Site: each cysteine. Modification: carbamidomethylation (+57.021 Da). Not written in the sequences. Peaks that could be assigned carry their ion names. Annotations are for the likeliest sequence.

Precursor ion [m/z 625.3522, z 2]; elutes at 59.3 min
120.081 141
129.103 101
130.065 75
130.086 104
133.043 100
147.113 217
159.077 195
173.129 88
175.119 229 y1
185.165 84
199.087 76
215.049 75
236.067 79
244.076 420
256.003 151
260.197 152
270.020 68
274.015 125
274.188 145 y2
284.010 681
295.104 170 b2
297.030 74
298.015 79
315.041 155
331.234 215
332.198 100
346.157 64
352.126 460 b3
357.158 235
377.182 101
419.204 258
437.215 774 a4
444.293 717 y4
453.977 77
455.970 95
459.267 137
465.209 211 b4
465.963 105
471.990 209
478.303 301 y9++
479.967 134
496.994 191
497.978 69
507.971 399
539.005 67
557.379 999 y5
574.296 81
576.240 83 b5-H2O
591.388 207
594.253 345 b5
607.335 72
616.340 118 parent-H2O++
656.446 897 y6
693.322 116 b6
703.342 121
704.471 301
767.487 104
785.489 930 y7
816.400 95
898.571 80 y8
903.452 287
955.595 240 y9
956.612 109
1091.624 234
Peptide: [Acetyl]-DHGLEVLGLVR, probability 99%
Bond coverage: 8 of 10
Neutral mass: 1248.690 Da

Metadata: Species: Homo sapiens. The digestion used trypsin. Fragmentation was done with HCD.